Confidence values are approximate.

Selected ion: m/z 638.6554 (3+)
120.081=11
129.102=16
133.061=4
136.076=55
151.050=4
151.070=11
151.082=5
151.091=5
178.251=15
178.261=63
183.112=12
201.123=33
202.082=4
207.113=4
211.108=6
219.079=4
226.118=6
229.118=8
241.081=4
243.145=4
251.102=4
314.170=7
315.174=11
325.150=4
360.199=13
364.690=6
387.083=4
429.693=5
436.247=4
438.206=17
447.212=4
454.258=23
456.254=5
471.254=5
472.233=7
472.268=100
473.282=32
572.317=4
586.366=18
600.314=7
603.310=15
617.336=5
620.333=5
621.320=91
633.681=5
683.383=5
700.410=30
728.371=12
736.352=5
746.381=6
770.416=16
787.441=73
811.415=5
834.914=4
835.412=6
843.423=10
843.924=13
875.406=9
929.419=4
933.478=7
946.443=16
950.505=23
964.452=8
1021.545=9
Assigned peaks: y7 787.441; imm(Y) 136.076; a2 201.123; y4 473.282; y6 700.410; y8 950.505; y5 586.366; b7-18^2 438.206; b8-18 946.443; y7-17 770.416; y14^2+i 843.924; y3 360.199; b6-18 728.371; imm(F) 120.081; y14^2 843.423; b7-18 875.406; y9 1021.545; b8 964.452; b2 229.118; b5-18 600.314; y8-17 933.478; y14-17^2+i 835.412; b6 746.381; b6-18^2 364.690; b2-18 211.108; y6-17 683.383; y4-17 456.254; b4 471.254; b3-18 325.150; internal NK 243.145; y14-17^2 834.914; y1 133.061; internal SN 202.082; b7^2 447.212; internal M[+15.9949]A 219.079; internal YS 251.102
Potential peptides: {"EVNKFQM[+15.9949]AYSNLLRAN": "99%"}
Precursor error: -1.1 ppm
Intensity explained: 52%
Bond coverage: 11 of 15
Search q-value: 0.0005
Protein: Signal recognition particle 14 kDa protein (SRP14, P37108)
Measured neutral mass: 1912.944 Da
Order not fixed by the main ion series: E1-V2, N3-K4, F5-Q6, R14-A15

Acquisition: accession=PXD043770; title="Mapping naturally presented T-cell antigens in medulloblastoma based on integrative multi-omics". Sampled organism(s): Homo sapiens. Experimental condition: material: brain tumor tissue; clinical group: medulloblastoma; extract: HLA class II immunoprecipitation (Tü39 and L243). The workflow contained no protease digestion step. The instrument was Orbitrap Fusion Lumos, and the fragmentation method was HCD.